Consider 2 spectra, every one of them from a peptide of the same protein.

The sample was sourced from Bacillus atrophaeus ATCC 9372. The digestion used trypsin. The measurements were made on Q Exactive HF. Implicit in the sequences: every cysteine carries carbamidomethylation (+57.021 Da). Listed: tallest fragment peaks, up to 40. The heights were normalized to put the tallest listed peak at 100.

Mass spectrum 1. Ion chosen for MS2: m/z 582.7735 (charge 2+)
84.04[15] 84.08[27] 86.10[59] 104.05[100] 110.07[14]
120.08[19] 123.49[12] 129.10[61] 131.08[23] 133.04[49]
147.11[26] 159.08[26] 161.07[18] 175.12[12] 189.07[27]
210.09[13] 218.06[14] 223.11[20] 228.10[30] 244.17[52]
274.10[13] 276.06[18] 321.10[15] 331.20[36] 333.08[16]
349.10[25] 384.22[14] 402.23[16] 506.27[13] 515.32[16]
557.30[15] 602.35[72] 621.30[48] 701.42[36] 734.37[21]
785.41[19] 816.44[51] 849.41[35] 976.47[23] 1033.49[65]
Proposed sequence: MGCDVSIASPK (0.99)
Fragment annotation:
84.04[15](none) 84.08[27](Imm-K-NH3) 86.10[59](Imm-L/I) 104.05[100](Imm-M) 110.07[14](none)
120.08[19](none) 123.49[12](none) 129.10[61](y1-H2O+) 131.08[23](int. AS-CO) 133.04[49](Imm-C(cam))
147.11[26](y1+) 159.08[26](int. AS) 161.07[18](a2+) 175.12[12](none) 189.07[27](b2+)
210.09[13](none) 218.06[14](int. GC) 223.11[20](none) 228.10[30](none) 244.17[52](y2+)
274.10[13](none) 276.06[18](int. CD) 321.10[15](a3+) 331.20[36](y3+) 333.08[16](int. GCD)
349.10[25](b3+) 384.22[14](y4-H2O+) 402.23[16](y4+) 506.27[13](none) 515.32[16](y5+)
557.30[15](none) 602.35[72](y6+) 621.30[48](none) 701.42[36](y7+) 734.37[21](none)
785.41[19](none) 816.44[51](y8+) 849.41[35](none) 976.47[23](y9+) 1033.49[65](y10+)

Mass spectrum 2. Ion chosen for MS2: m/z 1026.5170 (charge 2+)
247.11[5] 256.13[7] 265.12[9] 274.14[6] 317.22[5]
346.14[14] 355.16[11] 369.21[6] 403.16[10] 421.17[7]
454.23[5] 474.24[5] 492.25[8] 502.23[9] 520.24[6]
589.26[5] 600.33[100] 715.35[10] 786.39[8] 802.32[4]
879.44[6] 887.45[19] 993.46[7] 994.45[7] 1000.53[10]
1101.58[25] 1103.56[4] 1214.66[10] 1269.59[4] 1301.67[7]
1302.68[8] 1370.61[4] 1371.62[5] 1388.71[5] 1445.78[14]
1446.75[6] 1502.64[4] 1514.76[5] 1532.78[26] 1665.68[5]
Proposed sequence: EYAGVSGSSITLTADPGEAVK (0.90)
Fragment annotation:
247.11[5](none) 256.13[7](none) 265.12[9](a2+) 274.14[6](none) 317.22[5](y3+)
346.14[14](b3-H2O+) 355.16[11](int. PGEA) 369.21[6](none) 403.16[10](b4-H2O+) 421.17[7](b4+)
454.23[5](int. PGEAV) 474.24[5](none) 492.25[8](a5+) 502.23[9](b5-H2O+) 520.24[6](b5+)
589.26[5](b6-H2O+) 600.33[100](y6+) 715.35[10](y7+) 786.39[8](y8+) 802.32[4](none)
879.44[6](none) 887.45[19](y9+) 993.46[7](none) 994.45[7](none) 1000.53[10](y10+)
1101.58[25](y11+) 1103.56[4](none) 1214.66[10](y12+) 1269.59[4](none) 1301.67[7](y13+)
1302.68[8](y13+ iso1) 1370.61[4](none) 1371.62[5](none) 1388.71[5](y14+) 1445.78[14](none)
1446.75[6](none) 1502.64[4](none) 1514.76[5](y16-H2O+) 1532.78[26](y16+) 1665.68[5](none)

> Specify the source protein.
Ornithine carbamoyltransferase, catabolic (arcB, A0ABM5LUQ2).

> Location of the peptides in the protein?
MGCDVSIASPK (182-192), EYAGVSGSSITLTADPGEAVK (206-226).

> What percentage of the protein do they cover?
A total of 32 of 317 residues (10%).